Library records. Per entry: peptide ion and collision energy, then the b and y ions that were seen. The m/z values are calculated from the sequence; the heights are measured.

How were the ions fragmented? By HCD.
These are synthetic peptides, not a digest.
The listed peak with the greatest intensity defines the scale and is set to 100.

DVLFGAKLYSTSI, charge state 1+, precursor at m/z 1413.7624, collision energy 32
215.10	29	b2
320.18	1	y3
328.19	56	b3
407.21	1	y4
475.26	15	b4
532.28	31	b5
570.28	2	y5
603.31	52	b6
683.36	1	y6
731.41	15	b7
811.46	26	y7
844.49	100	b8
882.49	7	y8
939.51	11	y9
1007.56	34	b9
1086.58	8	y10
1094.59	7	b10
1199.67	4	y11
1282.67	1	b12
1298.74	2	y12

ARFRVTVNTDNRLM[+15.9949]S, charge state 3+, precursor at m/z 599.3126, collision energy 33
253.09	6	y2
266.16	6	b4++
472.77	6	b8++
580.81	100	b10++
636.31	22	y5
637.83	6	b11++
751.34	6	y6
966.43	6	y8

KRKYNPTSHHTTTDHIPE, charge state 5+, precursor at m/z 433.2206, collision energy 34
148.06	34	y1
245.11	25	y2
285.20	3	b2
288.68	1	b4++
345.71	14	b5++
394.23	7	b6++
396.52	3	y10+++
413.30	2	b3
417.22	7	b10+++
444.76	16	b7++
450.91	9	b11+++
459.21	1	y12+++
484.59	4	b12+++
488.27	5	b8++
518.27	3	b13+++
556.61	100	b14+++
556.80	29	b9++
576.36	3	b4
594.28	5	y10++
602.30	35	b15+++
625.33	21	b10++
675.85	5	b11++
690.40	10	b5
726.38	3	b12++
776.90	5	b13++
834.42	79	b14++
888.51	1	b7
902.95	4	b15++
975.54	2	b8
1112.60	4	b9

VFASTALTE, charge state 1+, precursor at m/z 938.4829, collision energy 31
148.06	9	y1
247.14	99	b2
249.11	53	y2
318.18	100	b3
405.21	11	b4
506.26	23	b5
577.30	49	b6
690.38	15	b7
791.43	11	b8

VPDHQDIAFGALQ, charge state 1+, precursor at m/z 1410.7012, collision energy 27
449.21	6	b4
535.29	2	y5
577.27	23	b5
606.32	3	y6
692.30	34	b6
805.38	68	b7
876.42	71	b8
962.49	7	y9
1023.49	71	b9
1080.51	27	b10
1099.55	30	y10
1151.55	76	b11
1214.58	12	y11
1264.63	100	b12
1311.63	13	y12

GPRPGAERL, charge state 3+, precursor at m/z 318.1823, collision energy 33
132.10	6	y1
155.08	17	b2
156.09	21	b3++
204.62	7	b4++
233.13	5	b5++
288.20	28	y2
311.18	63	b3
321.68	24	y6++
399.73	72	y7++
408.24	15	b4
417.25	52	y3
448.26	30	y8++
465.26	34	b5
488.28	37	y4
545.30	100	y5
642.36	70	y6

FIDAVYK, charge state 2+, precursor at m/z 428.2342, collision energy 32
147.11	34	y1
261.16	8	b2
310.18	100	y2
376.19	6	b3
409.24	16	y3
447.22	1	b4
480.28	22	y4
546.29	35	b5
595.31	96	y5
708.39	31	y6

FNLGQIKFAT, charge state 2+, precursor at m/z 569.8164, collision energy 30
120.07	48	y1
191.10	15	y2
262.12	100	b2
338.17	4	y3
375.20	19	b3
432.22	6	b4
439.26	5	y8++
466.27	38	y4
560.28	9	b5
579.35	18	y5
673.37	13	b6
707.41	8	y6
764.43	68	y7
801.46	4	b7
877.51	16	y8
948.53	15	b8
1019.57	14	b9

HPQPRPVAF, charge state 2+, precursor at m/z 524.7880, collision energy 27
166.09	5	y1
235.12	32	b2
237.12	3	y2
363.18	5	b3
406.73	2	b7++
433.24	2	y4
442.25	6	b8++
456.26	100	y8++
686.40	59	y6
812.45	1	b7
814.46	28	y7
911.51	65	y8

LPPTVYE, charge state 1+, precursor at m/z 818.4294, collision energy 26
148.06	33	y1
211.14	51	b2
409.24	21	b4
508.31	100	b5
608.29	32	y5
671.38	22	b6
705.35	51	y6

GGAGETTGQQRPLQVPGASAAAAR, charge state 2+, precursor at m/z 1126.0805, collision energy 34
175.12	72	y1
246.16	11	y2
317.19	10	y3
388.23	8	y4
459.27	9	y5
546.30	10	y6
574.25	4	b7
617.34	7	y7
674.36	7	y8
682.89	7	y14++
746.92	8	y15++
759.33	8	b9
771.41	100	y9
839.46	9	y17++
870.48	26	y10
889.98	10	y18++
940.51	44	y19++
998.54	12	y11
1043.49	38	b11
1069.06	8	y22++
1208.67	93	y13
1253.62	6	b13
1381.68	10	b14
1480.75	31	b15
1705.86	6	b18

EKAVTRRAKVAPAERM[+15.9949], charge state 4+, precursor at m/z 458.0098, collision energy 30
166.05	3	y1
310.15	100	y5++
322.15	9	y2
345.67	4	y6++
404.25	4	b11+++
436.60	6	b12+++
451.20	46	y3
459.25	4	y8++
460.28	4	b13+++
500.95	4	y13+++
503.29	25	b14+++
520.82	4	b9++
522.23	71	y4
524.63	50	y14+++
567.33	16	y15+++
570.35	7	b10++
605.87	47	b11++
619.29	59	y5
689.92	3	b13++
690.32	3	y6

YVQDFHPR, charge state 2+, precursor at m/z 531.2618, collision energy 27
175.12	3	y1
263.14	27	b2
272.17	32	y2
391.20	25	b3
400.20	31	y6++
409.23	13	y3
449.73	23	y7++
506.22	5	b4
556.30	21	y4
653.29	3	b5
671.33	35	y5
790.35	9	b6
799.38	100	y6
898.45	7	y7

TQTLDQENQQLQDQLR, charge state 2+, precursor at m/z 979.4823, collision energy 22
175.12	46	y1
230.11	39	b2
288.20	26	y2
331.16	24	b3
416.26	33	y3
444.25	15	b4
531.29	74	y4
559.27	31	b5
659.35	83	y5
687.33	13	b6
757.86	4	y12++
772.43	72	y6
814.41	17	y13++
816.37	26	b7
864.93	100	y14++
900.49	48	y7
928.96	3	y15++
930.42	19	b8
1028.55	28	y8
1058.47	25	b9
1142.59	55	y9
1186.53	24	b10
1271.63	39	y10
1299.62	36	b11
1399.69	38	y11
1427.68	20	b12
1514.72	53	y12
1542.70	11	b13
1627.80	17	y13
1670.76	9	b14
1728.85	16	y14
1783.85	15	b15